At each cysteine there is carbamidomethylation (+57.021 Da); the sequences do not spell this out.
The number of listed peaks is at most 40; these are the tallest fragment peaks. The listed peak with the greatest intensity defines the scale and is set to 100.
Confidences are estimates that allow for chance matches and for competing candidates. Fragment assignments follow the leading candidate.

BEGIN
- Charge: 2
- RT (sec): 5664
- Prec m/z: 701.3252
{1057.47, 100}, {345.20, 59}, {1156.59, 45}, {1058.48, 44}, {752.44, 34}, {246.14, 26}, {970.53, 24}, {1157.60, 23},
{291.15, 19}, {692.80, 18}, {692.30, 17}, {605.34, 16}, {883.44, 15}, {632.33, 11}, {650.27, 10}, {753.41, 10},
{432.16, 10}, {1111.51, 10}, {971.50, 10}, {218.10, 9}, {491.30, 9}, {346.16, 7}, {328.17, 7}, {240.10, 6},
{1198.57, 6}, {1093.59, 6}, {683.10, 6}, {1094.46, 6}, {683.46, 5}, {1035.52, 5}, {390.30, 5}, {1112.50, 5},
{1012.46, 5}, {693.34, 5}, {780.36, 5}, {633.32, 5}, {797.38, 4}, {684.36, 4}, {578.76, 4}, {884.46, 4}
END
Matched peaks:
mz,ion
291.15,y3
390.30,y4
491.30,y5
605.34,y6
752.44,y7
883.44,y8
970.53,y9
1057.47,y10
1156.59,y11
578.76,y11(2+)
246.14,b2
345.20,b3
432.16,b4
650.27,b6
797.38,b7
1012.46,b9
1111.51,b10
1198.57,b11
328.17,b3-NH3
632.33,b6-H2O
780.36,b7-NH3
1093.59,b10-H2O
218.10,a2
692.30,prec-H2O(2+)
753.41,y7 13C
884.46,y8 13C
971.50,y9 13C
1058.48,y10 13C
1112.50,b10 13C
1157.60,y11 13C
First choice: NMVSSMFNTVSGK
Reliability: very strong
Modifications: none
Chemical formula: C58H96N16O20S2
Calculated monoisotopic mass: 1400.6428 Da
Precursor mass error: -5.0 ppm
Protein: UDP-glucose 6-dehydrogenase (AB1Y20_001704, A0AB34K8I3)
Position in protein: 325-337
Organism: Prymnesium parvum
Observed mass: 1400.636 Da

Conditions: The material is from Prymnesium parvum. Bottom-up label-free proteomics of the haptophyte alga Prymnesium parvum strain 12B1, aimed at finding tryptic peptides that confirm expression of the putative giant PKZILLA polyketide synthase proteins. One cell pellet was digested and injected three times as technical replicates. Protease for the digest: trypsin. How were the spectra acquired? On Orbitrap Fusion, using CID. Fragment m/z values are accurate only to about 0.5.